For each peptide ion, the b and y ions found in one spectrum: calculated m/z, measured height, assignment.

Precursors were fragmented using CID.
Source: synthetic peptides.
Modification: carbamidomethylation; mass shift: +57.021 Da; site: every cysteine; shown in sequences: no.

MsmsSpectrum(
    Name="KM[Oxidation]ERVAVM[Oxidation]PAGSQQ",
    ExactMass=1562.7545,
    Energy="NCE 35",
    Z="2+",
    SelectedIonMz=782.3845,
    peak_list=[(275.135, 4, "y2"), (362.167, 5, "y3"), (419.188, 6, "y4"), (489.249, 2, "b8²⁺"), (490.226, 2, "y5"), (537.775, 2, "b9²⁺"), (561.281, 4, "b4"), (573.294, 4, "b10²⁺"), (580.298, 1, "y11²⁺"), (587.278, 93, "y6"), (601.805, 5, "b11²⁺"), (645.321, 14, "b12²⁺"), (660.350, 14, "b5"), (709.350, 80, "b13²⁺"), (718.337, 91, "y13²⁺"), (731.387, 20, "b6"), (734.314, 32, "y7"), (830.455, 40, "b7"), (833.382, 7, "y8"), (904.419, 3, "y9"), (977.491, 100, "b8"), (1003.488, 1, "y10"), (1074.543, 2, "b9"), (1145.581, 18, "b10"), (1159.589, 7, "y11"), (1202.602, 9, "b11"), (1288.631, 7, "y12"), (1289.634, 8, "b12"), (1417.693, 5, "b13"), (1435.667, 2, "y13")]
)

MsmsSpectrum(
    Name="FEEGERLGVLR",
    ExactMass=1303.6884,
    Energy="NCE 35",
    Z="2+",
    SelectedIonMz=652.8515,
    peak_list=[(277.118, 8, "b2"), (288.203, 3, "y2"), (357.243, 25, "y6²⁺"), (387.271, 1, "y3"), (406.161, 2, "b3"), (421.764, 1, "y7²⁺"), (444.293, 14, "y4"), (450.275, 59, "y8²⁺"), (514.796, 100, "y9²⁺"), (557.377, 17, "y5"), (579.317, 4, "y10²⁺"), (713.478, 4, "y6"), (748.326, 7, "b6"), (861.410, 3, "b7"), (918.432, 2, "b8"), (1017.500, 10, "b9"), (1130.584, 25, "b10")]
)

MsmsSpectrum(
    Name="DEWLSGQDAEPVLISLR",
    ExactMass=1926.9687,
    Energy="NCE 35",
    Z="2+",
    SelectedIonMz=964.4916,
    peak_list=[(375.235, 31, "y3"), (431.156, 10, "b3"), (488.319, 14, "y4"), (544.240, 8, "b4"), (556.819, 1, "y10²⁺"), (601.403, 18, "y5"), (631.272, 8, "b5"), (688.294, 2, "b6"), (700.472, 1, "y6"), (749.417, 5, "y14²⁺"), (797.524, 100, "y7"), (816.352, 8, "b7"), (842.457, 23, "y15²⁺"), (906.978, 4, "y16²⁺"), (926.567, 27, "y8"), (931.379, 8, "b8"), (997.604, 18, "y9"), (1002.416, 10, "b9"), (1112.631, 28, "y10"), (1131.459, 43, "b10"), (1240.690, 7, "y11"), (1297.711, 22, "y12"), (1327.580, 10, "b12"), (1384.743, 31, "y13"), (1440.664, 10, "b13"), (1497.827, 5, "y14"), (1553.748, 33, "b14"), (1640.780, 2, "b15"), (1753.864, 2, "b16")]
)

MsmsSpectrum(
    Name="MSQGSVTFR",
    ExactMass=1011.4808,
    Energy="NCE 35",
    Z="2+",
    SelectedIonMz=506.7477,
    peak_list=[(175.119, 13, "y1"), (219.080, 12, "b2"), (261.655, 4, "y4²⁺"), (305.171, 1, "y5²⁺"), (322.187, 19, "y2"), (347.138, 8, "b3"), (397.711, 72, "y7²⁺"), (404.160, 11, "b4"), (423.235, 40, "y3"), (441.227, 29, "y8²⁺"), (491.192, 11, "b5"), (522.303, 30, "y4"), (590.260, 8, "b6"), (609.336, 24, "y5"), (666.357, 100, "y6"), (691.308, 7, "b7"), (794.416, 35, "y7"), (838.376, 6, "b8"), (881.448, 28, "y8")]
)

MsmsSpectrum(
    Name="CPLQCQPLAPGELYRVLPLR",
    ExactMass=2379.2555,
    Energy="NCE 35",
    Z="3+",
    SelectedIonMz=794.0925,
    peak_list=[(258.091, 1, "b2"), (371.175, 17, "b3"), (385.256, 3, "y3"), (498.340, 2, "y4"), (499.233, 13, "b4"), (515.332, 6, "y8²⁺"), (579.853, 1, "y9²⁺"), (597.408, 2, "y5"), (608.364, 2, "y10²⁺"), (656.890, 42, "y11²⁺"), (659.264, 7, "b5"), (692.409, 27, "y12²⁺"), (748.951, 7, "y13²⁺"), (753.509, 1, "y6"), (787.323, 3, "b6"), (797.477, 7, "y14²⁺"), (861.507, 30, "y15²⁺"), (892.435, 2, "b15²⁺"), (941.522, 100, "y16²⁺"), (997.459, 19, "b8"), (998.511, 7, "b17²⁺"), (1005.551, 43, "y17²⁺"), (1062.093, 25, "y18²⁺"), (1068.496, 9, "b9"), (1110.620, 2, "y19²⁺")]
)